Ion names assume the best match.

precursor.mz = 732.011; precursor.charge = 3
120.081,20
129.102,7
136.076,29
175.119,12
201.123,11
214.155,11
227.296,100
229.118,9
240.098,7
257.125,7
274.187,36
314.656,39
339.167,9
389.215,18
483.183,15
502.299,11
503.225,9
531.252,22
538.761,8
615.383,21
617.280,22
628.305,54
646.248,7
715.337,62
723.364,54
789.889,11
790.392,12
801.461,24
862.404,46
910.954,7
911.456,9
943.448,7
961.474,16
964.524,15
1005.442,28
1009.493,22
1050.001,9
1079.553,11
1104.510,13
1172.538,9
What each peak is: immonium F (120.081); immonium Y (136.076); y(1) (175.119); internal VE-CO (201.123); internal VE (229.118); y(5)-H2O++ (257.125); y(6)++ (314.656); internal SPPG (339.167); b(9)++ (503.225); y(5) (531.252); b(11)++ (617.280); y(6) (628.305); y(7) (715.337); y(8) (862.404); y(9) (961.474); b(9) (1005.442); b(10) (1104.510)
ID: YGGLHFSDQVEVFSPPGSDR (prob. 0.90)
Mods: none
Molecular formula: C98H140N26O32
Monoisotopic mass: 2193.0127 Da
Explained intensity: 48%
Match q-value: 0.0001
From protein: Collagen alpha-2(VI) chain (COL6A2, P12110)
Location: 96-115
Taxon: Homo sapiens
Order not fixed by the main ion series: Y1-Q9, P16-D19

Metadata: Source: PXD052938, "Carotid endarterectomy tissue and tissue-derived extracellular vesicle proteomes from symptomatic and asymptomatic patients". The sample under study is from Homo sapiens. Protease used: trypsin. Acquired on Orbitrap Exploris 480 with HCD.